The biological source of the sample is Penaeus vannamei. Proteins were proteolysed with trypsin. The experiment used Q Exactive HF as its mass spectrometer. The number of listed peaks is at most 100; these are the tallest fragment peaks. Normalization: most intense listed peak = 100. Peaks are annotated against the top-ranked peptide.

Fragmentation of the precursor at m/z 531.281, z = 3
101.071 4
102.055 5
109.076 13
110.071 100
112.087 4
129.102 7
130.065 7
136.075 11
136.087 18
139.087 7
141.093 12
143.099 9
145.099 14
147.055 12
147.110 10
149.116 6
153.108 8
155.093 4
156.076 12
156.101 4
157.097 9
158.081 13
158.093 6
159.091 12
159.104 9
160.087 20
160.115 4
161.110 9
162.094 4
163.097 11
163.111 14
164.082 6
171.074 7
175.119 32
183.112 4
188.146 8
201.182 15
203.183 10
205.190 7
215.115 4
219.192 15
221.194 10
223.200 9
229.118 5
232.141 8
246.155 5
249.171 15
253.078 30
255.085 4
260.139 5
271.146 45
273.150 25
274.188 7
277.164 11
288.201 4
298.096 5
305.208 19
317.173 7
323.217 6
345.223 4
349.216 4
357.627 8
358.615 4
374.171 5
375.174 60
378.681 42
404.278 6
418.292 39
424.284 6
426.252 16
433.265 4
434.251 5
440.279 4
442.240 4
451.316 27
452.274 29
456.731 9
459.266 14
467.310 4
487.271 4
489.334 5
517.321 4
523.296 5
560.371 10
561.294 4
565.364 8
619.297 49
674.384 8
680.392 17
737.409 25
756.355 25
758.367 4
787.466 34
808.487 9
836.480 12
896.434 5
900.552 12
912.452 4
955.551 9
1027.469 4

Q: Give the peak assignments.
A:
imm. H	110.071
imm. R-NH3	112.087
y1-NH3	158.093
y1	175.119
y2-NH3	215.115
y2	232.141
y3	345.223
y6²⁺	378.681
a1	424.284
y4-NH3	442.240
b1	452.274
y8²⁺	456.731
y4	459.266
b6²⁺	487.271
b2	565.364
y5	619.297
b3	680.392
b4	737.409
y6	756.355
a5	808.487
b5	836.480
y8	912.452
y9	1027.469

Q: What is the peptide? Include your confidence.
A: [iTRAQ8plex]-FLDGVHC[Carbamidomethyl]NLGR (99%)

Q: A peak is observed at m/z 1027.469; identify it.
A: m/z 1027.469 is assigned as y9, that is, the last 9 residues (DGVHCNLGR), charge 1+.

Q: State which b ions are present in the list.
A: b1, b2, b3, b4, b5 and b6.